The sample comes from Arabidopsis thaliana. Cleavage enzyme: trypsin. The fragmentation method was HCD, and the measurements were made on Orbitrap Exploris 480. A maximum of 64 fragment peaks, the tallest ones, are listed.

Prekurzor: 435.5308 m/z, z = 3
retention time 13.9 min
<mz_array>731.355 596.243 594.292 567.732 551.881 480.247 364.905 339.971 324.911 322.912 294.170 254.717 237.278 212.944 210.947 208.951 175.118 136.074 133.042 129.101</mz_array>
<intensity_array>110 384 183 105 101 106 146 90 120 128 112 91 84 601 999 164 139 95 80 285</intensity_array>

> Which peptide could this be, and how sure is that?
IGC[Carbamidomethyl]NEHNFASR 99%

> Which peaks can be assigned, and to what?
ion	m/z
immonium C(cam)	133.042
y1	175.118
y4	480.247
y9^2	567.732
y5	594.292
y10^2	596.243
y6	731.355

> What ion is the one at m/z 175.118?
At m/z 175.118: y1, corresponding to the last residue (R), charge 1+.

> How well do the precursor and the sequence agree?
The theoretical m/z is 435.5315, which gives an error of -1.7 ppm.

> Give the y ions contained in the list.
y1, y4, y5, y6, y9 and y10.